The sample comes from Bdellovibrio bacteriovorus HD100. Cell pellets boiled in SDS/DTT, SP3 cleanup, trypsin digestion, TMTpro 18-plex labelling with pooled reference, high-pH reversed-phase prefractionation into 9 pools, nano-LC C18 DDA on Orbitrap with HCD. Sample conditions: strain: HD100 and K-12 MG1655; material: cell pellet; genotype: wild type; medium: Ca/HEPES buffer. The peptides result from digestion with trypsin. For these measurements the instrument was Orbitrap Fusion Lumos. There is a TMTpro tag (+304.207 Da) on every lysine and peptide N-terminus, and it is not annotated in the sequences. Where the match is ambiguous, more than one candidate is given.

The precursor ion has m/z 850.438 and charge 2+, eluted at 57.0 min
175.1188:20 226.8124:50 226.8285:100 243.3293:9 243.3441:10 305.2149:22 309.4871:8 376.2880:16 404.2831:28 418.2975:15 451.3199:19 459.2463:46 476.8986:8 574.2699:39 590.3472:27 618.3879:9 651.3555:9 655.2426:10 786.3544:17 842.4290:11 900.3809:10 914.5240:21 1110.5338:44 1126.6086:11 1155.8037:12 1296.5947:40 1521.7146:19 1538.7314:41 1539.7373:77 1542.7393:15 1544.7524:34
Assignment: VGEPLNPDDFHR
Match probability: 0.99
Modifications: only the fixed ones
Monoisotopic mass: 1698.8650 Da
Protein's organism: Bdellovibrio bacteriovorus
Neutral mass: 1698.861 Da
Order taken from the database: G2-E3, P4-N6, P7-D8, F10-H11
What each peak is: y1 = 175.1188, y3 = 459.2463, y4 = 574.2699, y6 = 786.3544, y9 = 1110.5338, y11 = 1296.5947, b1 = 404.2831, b3 = 590.3472, b6 = 914.5240, b8 = 1126.6086, a1 = 376.2880, cleaved tag = 305.2149